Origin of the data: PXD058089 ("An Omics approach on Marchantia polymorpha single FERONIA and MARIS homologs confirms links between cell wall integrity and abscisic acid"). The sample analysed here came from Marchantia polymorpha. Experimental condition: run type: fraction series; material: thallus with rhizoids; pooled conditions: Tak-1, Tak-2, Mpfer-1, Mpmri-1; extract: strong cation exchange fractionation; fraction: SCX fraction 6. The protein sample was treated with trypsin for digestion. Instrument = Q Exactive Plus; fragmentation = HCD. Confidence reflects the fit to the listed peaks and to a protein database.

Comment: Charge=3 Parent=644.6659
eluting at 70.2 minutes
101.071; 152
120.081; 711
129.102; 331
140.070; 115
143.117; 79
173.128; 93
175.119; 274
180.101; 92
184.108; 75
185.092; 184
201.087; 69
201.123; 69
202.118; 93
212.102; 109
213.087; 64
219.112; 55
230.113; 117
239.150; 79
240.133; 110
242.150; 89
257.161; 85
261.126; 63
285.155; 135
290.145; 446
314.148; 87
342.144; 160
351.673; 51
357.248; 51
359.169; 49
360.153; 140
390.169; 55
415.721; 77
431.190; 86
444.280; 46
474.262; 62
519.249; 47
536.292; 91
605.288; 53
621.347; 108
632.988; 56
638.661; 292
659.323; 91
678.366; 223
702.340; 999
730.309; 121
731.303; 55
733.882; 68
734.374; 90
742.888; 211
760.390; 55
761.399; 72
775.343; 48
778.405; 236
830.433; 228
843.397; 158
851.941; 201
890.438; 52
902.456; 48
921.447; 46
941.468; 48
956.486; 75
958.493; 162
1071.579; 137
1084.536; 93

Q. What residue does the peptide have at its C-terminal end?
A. That is arginine (R).

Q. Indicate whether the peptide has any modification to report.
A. Negative.

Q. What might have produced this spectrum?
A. QTFAENGLLQKPSLDDR (near certain, 99%)

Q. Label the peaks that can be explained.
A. 702.340 (y6), 120.081 (imm(F)), 290.145 (y2), 638.661 (p-H2O+++), 175.119 (y1), 778.405 (y14++), 830.433 (y7), 678.366 (y12++), 742.888 (y13++), 851.941 (y15++), 185.092 (int PS), 958.493 (y8), 843.397 (b8-H2O), 101.071 (a1), 360.153 (b3-NH3), 1071.579 (y9), 285.155 (int NGL), 730.309 (b7-H2O), 230.113 (b2), 212.102 (b2-H2O), 621.347 (y11++), 202.118 (a2), 1084.536 (b10-H2O), 173.128 (int SL-CO), 536.292 (y9++), 734.374 (y13-NH3++), 242.150 (int LQ), 431.190 (b4-NH3), 257.161 (int QK), 415.721 (y7++), 956.486 (b9-H2O), 201.087 (int AE), 201.123 (int SL), 733.882 (y13-H2O++), 213.087 (b2-NH3), 219.112 (int FA), 731.303 (b7-NH3), 605.288 (y5), 351.673 (y6++), 359.169 (b3-H2O), 902.456 (y16++), 941.468 (y8-NH3)

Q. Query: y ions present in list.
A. y1, y2, y5, y6, y7, y8, y9, y11, y12, y13, y14, y15 and y16.